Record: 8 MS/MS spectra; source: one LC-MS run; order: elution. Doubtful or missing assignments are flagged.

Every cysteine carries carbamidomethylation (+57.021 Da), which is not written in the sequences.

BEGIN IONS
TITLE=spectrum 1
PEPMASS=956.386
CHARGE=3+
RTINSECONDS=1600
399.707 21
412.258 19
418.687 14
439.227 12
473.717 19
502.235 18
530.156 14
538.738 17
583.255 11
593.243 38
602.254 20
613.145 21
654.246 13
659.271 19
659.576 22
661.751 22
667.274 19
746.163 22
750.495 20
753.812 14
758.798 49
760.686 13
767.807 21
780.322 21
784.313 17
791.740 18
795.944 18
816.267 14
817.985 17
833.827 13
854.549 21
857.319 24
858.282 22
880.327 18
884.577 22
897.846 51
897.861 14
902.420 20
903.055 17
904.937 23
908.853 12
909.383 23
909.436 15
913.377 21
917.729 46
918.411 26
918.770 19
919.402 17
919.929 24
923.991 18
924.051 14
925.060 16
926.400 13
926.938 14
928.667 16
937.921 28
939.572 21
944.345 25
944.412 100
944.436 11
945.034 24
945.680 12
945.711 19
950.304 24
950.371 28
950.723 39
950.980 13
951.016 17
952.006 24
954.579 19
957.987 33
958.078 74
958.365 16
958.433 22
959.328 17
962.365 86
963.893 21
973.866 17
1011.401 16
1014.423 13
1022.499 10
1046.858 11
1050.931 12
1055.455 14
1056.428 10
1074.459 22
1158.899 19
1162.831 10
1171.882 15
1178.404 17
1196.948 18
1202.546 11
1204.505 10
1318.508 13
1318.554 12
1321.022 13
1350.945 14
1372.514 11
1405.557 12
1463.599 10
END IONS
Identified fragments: 593.243 is y9-NH3++ | 667.274 is y10++ | 758.798 is b13-H2O++ | 767.807 is b13++ | 897.846 is b15++ | 913.377 is b16-H3PO4++ | 926.400 is y7-H2O | 944.412 is y7 | 950.371 is parent-H2O+++ | 950.723 is parent-NH3+++ | 962.365 is b16++ | 973.866 is y15++ | 1022.499 is b9 | 1055.455 is y8-H2O | 1056.428 is y8-NH3 | 1405.557 is b12
Ranking:
#1 LPQQDHTTTTDS[Phospho]EMEEPY[Phospho]LQESK - 40%
#2 LPQQDHTTTT[Phospho]DSEMEEPY[Phospho]LQESK - 25%
#3 LPQQDHT[Phospho]TTTDSEMEEPY[Phospho]LQESK - 10%
#4 LPQQDHTT[Phospho]TTDSEMEEPY[Phospho]LQESK - 5%
The fragments leave the site open.
Source protein: Polyhomeotic-like protein 2 (PHC2, Q8IXK0)

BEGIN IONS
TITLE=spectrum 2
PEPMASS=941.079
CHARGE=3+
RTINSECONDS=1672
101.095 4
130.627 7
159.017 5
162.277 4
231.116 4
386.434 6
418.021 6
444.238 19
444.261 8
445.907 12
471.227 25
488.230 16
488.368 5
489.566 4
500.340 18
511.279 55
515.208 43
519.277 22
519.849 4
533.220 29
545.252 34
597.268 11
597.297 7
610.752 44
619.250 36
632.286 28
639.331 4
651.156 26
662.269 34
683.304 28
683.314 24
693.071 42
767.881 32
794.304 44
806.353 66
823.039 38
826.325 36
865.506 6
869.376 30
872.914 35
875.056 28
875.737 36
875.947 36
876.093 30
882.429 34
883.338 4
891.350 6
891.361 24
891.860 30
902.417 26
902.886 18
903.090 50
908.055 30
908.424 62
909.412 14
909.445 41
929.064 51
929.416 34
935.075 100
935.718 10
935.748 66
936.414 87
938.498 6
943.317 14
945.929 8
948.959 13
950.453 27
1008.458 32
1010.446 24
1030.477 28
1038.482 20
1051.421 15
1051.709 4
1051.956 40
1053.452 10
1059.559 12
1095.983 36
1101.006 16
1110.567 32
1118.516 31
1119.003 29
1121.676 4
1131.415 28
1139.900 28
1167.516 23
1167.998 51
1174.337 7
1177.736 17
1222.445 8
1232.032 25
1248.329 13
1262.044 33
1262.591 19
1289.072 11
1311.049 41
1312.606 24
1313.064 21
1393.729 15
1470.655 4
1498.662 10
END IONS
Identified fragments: 488.230 is b5 | 545.252 is b6 | 632.286 is b7 | 662.269 is y12++ | 806.353 is b9 | 908.055 is y26+++ | 908.424 is parent-H3PO4+++ | 935.075 is parent-H2O+++ | 950.453 is y9-H3PO4 | 1008.458 is y18++ | 1051.956 is y19++ | 1118.516 is y22-H3PO4++ | 1167.516 is y22++ | 1232.032 is y23++ | 1262.044 is y25-H3PO4++ | 1289.072 is b26-H3PO4++ | 1311.049 is y25++ | 1312.606 is y26-H3PO4++ | 1498.662 is b15
Ranking:
#1 VTGTEGSSSTLVDYTSTSS[Phospho]TGGS[Phospho]PVRK - 25%
#2 VTGTEGSSSTLVDYTSTSST[Phospho]GGS[Phospho]PVRK - 20%
#3 VTGTEGSSSTLVDYTS[Phospho]TSSTGGS[Phospho]PVRK - 10%
#4 VTGTEGSSSTLVDYTSTS[Phospho]STGGS[Phospho]PVRK - 5%
The fragments leave the site open.

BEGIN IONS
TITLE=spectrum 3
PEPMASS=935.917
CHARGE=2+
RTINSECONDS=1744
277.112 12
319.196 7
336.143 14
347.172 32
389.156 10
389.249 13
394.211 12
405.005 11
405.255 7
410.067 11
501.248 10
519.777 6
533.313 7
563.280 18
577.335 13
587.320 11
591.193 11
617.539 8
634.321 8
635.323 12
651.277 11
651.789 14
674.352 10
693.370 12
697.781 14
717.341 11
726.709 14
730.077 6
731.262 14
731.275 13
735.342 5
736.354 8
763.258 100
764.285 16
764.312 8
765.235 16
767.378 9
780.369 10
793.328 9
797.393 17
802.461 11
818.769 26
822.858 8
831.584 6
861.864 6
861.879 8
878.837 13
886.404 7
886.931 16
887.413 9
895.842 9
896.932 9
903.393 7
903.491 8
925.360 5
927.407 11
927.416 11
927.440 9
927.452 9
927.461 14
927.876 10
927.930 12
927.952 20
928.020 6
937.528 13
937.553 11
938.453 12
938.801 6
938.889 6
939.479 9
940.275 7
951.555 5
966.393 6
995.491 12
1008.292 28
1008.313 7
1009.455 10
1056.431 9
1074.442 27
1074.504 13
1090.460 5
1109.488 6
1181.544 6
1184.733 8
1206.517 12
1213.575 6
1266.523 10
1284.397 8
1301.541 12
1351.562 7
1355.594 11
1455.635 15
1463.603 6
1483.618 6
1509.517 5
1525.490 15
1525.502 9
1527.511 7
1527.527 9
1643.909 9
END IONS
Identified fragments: 634.321 is b5 | 780.369 is b6-NH3 | 797.393 is b6 | 886.931 is parent-H3PO4++ | 927.407 is parent-NH3++ | 995.491 is b8 | 1056.431 is y8-H2O | 1074.442 is y8 | 1351.562 is y10
Ranking:
#1 KVYENYPTY[Phospho]DLTER - 85%
Modifications: phosphorylation on Y9 | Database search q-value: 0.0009 | Source protein: Protein DEK (DEK, P35659)

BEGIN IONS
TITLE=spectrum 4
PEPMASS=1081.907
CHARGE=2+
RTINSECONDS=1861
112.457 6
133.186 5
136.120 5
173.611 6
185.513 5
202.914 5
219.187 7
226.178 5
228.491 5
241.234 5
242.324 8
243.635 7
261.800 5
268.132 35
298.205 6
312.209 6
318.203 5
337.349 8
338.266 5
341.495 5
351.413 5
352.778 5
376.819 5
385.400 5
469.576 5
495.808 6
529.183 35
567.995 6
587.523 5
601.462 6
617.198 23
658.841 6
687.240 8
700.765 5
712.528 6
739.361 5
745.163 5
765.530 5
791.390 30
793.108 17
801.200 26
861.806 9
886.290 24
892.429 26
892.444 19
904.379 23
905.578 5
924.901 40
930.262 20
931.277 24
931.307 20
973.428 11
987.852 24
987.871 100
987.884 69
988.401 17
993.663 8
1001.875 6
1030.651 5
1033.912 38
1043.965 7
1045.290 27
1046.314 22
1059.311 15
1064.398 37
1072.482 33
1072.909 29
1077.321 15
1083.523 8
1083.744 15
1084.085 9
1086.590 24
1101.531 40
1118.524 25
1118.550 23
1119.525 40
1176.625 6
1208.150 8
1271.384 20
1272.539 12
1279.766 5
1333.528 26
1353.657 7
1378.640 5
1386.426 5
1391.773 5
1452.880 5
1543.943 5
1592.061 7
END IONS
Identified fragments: 268.132 is b3-H2O | 687.240 is b6 | 791.390 is y6 | 892.429 is y7 | 930.262 is b7 | 987.871 is y15++ | 1045.290 is b8 | 1072.909 is parent-H2O++ | 1118.524 is y9 | 1271.384 is b10
Ranking:
#1 STPY[Phospho]SAY[Phospho]DPETYTGHWK - 90%
Modifications: phosphorylation on Y4 and phosphorylation on Y7 | Source protein: tRNA (uracil-5-)-methyltransferase homolog A (TRMT2A, Q8IZ69)

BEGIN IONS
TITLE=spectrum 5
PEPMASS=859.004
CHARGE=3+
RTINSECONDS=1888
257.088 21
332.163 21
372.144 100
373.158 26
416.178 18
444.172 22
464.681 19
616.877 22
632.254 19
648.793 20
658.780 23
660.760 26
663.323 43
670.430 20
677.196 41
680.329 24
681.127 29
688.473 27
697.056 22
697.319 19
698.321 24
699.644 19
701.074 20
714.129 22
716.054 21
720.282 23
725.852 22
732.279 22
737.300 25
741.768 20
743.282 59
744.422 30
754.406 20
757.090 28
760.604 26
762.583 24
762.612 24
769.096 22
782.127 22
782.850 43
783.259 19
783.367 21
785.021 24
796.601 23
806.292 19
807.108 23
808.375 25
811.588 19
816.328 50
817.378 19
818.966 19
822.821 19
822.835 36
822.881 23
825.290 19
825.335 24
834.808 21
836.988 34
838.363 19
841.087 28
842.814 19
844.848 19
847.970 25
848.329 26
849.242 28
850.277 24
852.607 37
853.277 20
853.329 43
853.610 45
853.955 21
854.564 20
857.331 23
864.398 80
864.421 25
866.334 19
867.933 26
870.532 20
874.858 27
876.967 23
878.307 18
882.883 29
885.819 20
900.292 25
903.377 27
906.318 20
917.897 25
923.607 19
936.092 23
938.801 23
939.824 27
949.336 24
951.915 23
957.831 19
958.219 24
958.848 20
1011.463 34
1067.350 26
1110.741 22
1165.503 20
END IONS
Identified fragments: 332.163 is y7++ | 648.793 is y15++ | 663.323 is y7 | 677.196 is b6 | 697.319 is y16++ | 782.850 is y19++ | 853.329 is parent-NH3+++ | 864.398 is y10 | 1011.463 is y11 | 1165.503 is y13-NH3
Ranking:
#1 GFGDGY[Phospho]NGYGGGPGGGNFGGSPGYGGGR - 85%
Modifications: phosphorylation on Y6 | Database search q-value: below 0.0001 | Source protein: Heterogeneous nuclear ribonucleoproteins A2/B1 (HNRNPA2B1, P22626)

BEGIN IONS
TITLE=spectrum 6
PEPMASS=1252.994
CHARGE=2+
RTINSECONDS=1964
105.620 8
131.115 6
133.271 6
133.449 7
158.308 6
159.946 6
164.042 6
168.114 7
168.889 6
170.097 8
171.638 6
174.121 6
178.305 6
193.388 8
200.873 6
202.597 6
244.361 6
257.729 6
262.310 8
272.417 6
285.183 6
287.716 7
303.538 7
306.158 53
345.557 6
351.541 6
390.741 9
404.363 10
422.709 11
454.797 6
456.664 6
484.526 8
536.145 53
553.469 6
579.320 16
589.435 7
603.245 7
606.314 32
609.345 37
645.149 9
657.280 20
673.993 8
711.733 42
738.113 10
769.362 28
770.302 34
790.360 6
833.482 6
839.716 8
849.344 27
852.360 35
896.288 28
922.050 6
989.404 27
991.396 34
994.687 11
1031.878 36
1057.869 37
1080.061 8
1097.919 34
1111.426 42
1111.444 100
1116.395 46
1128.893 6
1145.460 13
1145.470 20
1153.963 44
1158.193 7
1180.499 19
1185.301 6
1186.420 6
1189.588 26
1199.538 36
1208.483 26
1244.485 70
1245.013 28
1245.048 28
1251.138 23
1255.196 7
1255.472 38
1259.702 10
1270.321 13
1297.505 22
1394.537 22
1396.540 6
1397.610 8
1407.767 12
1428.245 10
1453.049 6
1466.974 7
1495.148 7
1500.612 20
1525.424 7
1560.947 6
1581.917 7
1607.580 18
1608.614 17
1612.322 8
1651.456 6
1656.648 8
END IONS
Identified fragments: 306.158 is y2 | 536.145 is int EYY[Phospho] | 606.314 is b5 | 770.302 is y6 | 849.344 is b6 | 989.404 is b8-H2O | 1031.878 is y17++ | 1111.444 is y9 | 1180.499 is a10 | 1208.483 is b10 | 1244.485 is parent-NH3++ | 1297.505 is y11 | 1394.537 is b12 | 1656.648 is y15
Ranking:
#1 TVIEYY[Phospho]SASNGEPDEDAYDMR - 90%
Modifications: phosphorylation on Y6 | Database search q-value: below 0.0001 | Source protein: N-alpha-acetyltransferase 20 (NAA20, P61599)

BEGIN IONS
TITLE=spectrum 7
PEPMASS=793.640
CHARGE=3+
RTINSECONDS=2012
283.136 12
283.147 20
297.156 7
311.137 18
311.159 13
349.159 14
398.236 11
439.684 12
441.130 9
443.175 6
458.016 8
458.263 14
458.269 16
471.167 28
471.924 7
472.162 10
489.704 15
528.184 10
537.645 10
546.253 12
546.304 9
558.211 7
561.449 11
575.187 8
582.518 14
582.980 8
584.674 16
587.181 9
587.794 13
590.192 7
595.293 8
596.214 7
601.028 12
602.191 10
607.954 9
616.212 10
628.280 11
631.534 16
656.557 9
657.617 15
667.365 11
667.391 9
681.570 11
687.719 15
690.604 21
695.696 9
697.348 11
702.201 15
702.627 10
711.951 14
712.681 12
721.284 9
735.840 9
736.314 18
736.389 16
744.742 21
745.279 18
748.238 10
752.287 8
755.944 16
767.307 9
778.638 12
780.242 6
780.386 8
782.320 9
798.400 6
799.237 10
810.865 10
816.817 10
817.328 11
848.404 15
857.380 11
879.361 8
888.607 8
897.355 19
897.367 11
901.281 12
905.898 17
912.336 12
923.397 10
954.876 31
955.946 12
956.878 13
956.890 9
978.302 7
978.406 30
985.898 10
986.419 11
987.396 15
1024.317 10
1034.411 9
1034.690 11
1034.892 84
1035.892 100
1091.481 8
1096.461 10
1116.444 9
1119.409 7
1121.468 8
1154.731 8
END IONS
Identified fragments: 283.147 is a2 | 311.137 is b2 | 443.175 is a3 | 458.269 is y4 | 471.167 is b3 | 489.704 is y8++ | 546.253 is y9++ | 602.191 is int YCDY | 897.367 is y14++ | 905.898 is y15-H3PO4++ | 912.336 is b14-H3PO4++ | 954.876 is y15++ | 978.406 is y8 | 985.898 is y16-H3PO4++ | 1024.317 is b7 | 1034.892 is y16++ | 1091.481 is y9 | 1116.444 is y17++
Ranking:
#1 FYCDYCDTYLTHDS[Phospho]PSVR - 80%
#2 FYCDYCDTYLT[Phospho]HDSPSVR - 10%
The fragments leave the site open.
Source protein: U1 small nuclear ribonucleoprotein C (SNRPC, P09234)

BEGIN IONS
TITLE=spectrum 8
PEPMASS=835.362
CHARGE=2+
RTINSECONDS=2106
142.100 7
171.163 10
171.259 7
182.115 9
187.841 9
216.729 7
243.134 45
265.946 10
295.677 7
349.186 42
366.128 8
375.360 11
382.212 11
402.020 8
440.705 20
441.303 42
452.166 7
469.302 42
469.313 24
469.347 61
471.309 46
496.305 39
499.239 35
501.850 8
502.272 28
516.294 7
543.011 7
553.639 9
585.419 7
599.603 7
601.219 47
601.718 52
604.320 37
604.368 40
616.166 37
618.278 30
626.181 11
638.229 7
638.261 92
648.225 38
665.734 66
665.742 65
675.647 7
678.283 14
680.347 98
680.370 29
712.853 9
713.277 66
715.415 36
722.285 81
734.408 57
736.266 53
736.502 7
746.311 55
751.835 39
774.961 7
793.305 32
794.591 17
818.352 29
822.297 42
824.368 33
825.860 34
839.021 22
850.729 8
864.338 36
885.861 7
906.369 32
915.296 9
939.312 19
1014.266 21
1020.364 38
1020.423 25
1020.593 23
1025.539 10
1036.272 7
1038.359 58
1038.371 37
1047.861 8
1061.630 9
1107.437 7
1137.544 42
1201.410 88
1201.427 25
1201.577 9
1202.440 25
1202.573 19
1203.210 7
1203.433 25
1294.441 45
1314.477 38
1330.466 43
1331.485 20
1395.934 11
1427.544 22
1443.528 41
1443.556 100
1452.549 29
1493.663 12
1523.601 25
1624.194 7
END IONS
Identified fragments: 469.302 is b4 | 601.219 is y9++ | 601.718 is y9++ M+1 | 648.225 is y4 | 665.742 is y10++ | 713.277 is y11-H2O++ | 715.415 is b6-H2O | 722.285 is y11++ | 822.297 is y6 | 1020.364 is y8-H2O | 1038.371 is y8 | 1201.427 is y9 | 1202.440 is y9 M+1 | 1203.433 is y9 M+2 | 1330.466 is y10 | 1443.556 is y11 | 1523.601 is b12
Ranking:
#1 LLLEYTDSSY[Phospho]EEK - 90%
Modifications: phosphorylation on Y10 | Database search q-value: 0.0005

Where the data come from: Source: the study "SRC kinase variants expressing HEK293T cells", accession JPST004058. The sample was taken from Homo sapiens. Sample details: strain: HEK293T; material: cell lysate; extract: TiO2 phosphopeptide enrichment. The peptides come from proteins digested with trypsin.